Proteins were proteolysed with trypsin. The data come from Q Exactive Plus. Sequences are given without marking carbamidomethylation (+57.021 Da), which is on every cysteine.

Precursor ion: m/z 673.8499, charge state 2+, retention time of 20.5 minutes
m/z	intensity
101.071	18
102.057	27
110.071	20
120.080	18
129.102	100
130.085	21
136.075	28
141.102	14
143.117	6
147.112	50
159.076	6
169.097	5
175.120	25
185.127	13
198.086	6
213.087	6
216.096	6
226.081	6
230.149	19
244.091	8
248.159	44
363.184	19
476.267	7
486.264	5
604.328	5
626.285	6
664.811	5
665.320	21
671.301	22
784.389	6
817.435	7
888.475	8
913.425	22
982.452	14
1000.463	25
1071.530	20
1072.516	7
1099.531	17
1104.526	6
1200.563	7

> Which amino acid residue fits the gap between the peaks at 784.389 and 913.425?
Between the peaks lies a gap of 129.036, matching glutamate (E), for which the residue mass is 129.043.

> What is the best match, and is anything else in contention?
GVRDQDLESVTK [0.99]

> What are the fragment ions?
  147.112 y1
  248.159 y2
  671.301 b6
  784.389 b7
  913.425 b8
  1000.463 b9
  1099.531 b10
  1200.563 b11
  130.085 y1-NH3
  230.149 y2-H2O
  982.452 b9-H2O
  129.102 a2
  1071.530 a10
  216.096 internal-DQ-CO
  244.091 internal-DQ
  101.071 Q immonium

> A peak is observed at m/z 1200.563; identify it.
The peak at m/z 1200.563 is the ion b11, which here means the first 11 residues (GVRDQDLESVT), charge 1+.

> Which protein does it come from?
Uncharacterized protein (PTTT1_LOCUS27554, A0A8J9SAZ8), residues 302 to 313.

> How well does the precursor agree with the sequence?
The expected m/z is 673.8492, making the error +1.1 ppm.